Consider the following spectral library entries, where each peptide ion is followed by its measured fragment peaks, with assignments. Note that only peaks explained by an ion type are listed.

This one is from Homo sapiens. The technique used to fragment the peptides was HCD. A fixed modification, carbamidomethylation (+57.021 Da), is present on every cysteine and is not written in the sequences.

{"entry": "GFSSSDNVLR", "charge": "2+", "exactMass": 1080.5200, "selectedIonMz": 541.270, "msms": {"120.081": [49, "Imm-F"],"147.077": [3, "int SS-CO"],"157.061": [3, "int SS-H2O"],"175.072": [6, "int SS"],"175.119": [16, "y_1+"],"177.103": [96, "a_2+"],"205.098": [34, "b_2+"],"274.119": [7, "b_3-H2O+"],"288.203": [12, "y_2+"],"292.131": [10, "b_3+"],"343.185": [2, "y_6-H2O++"],"361.151": [3, "b_4-H2O+"],"501.317": [22, "y_4+"],"532.258": [3, "p-H2O++"],"616.342": [16, "y_5+"],"703.374": [39, "y_6+"],"790.406": [49, "y_7+"],"859.436": [3, "y_8-H2O+"],"877.439": [100, "y_8+"]}}
Posterior probability: 99%

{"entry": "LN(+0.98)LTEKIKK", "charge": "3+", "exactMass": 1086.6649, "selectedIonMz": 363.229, "msms": {"129.102": [58, "y_1-H2O+"],"130.086": [18, "y_1-NH3+"],"147.113": [27, "y_1+"],"201.123": [100, "a_2+"],"229.118": [30, "b_2+"],"242.186": [8, "int KI"],"257.197": [5, "y_2-H2O+"],"275.208": [8, "y_2+"],"312.154": [5, "int N(+0.98)LT-H2O"],"330.165": [5, "int N(+0.98)LT"],"359.194": [5, "int TEK"],"370.281": [8, "y_3-H2O+"],"373.742": [23, "y_6++"],"388.291": [10, "y_3+"],"421.280": [11, "y_7-H2O++"],"430.284": [37, "y_7++"],"472.277": [17, "int LTEK"],"478.792": [22, "y_8-H2O++"],"487.798": [73, "y_8++"],"516.387": [14, "y_4+"],"627.415": [8, "y_5-H2O+"],"645.429": [24, "y_5+"],"700.387": [14, "b_6+"],"728.465": [10, "y_6-H2O+"],"746.476": [64, "y_6+"]}}
Posterior probability: 99%

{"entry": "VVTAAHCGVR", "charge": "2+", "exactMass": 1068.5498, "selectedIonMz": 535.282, "msms": {"110.071": [4, "Imm-H"],"145.097": [7, "int TA-CO"],"171.149": [76, "a_2+"],"173.092": [7, "int TA"],"175.119": [11, "y_1+"],"199.144": [26, "b_2+"],"201.123": [5, "int VT"],"209.103": [4, "int AH"],"244.129": [5, "int TAA"],"282.181": [9, "b_3-H2O+"],"300.192": [8, "b_3+"],"314.653": [18, "y_5++"],"331.209": [8, "y_3+"],"343.198": [3, "int VTAA"],"350.172": [14, "y_6++"],"353.218": [4, "b_4-H2O+"],"381.190": [4, "int TAAH"],"385.690": [15, "y_7++"],"427.208": [3, "y_8-H2O++"],"436.213": [28, "y_8++"],"474.212": [4, "y_4-NH3+"],"476.742": [3, "y_9-H2O++"],"485.747": [10, "y_9++"],"491.240": [23, "y_4+"],"526.278": [3, "p-H2O++"],"611.272": [4, "y_5-NH3+"],"628.298": [34, "y_5+"],"699.335": [39, "y_6+"],"770.373": [35, "y_7+"],"853.410": [3, "y_8-H2O+"],"854.391": [6, "y_8-NH3+"],"871.420": [100, "y_8+"],"970.490": [8, "y_9+"]}}
Posterior probability: 99%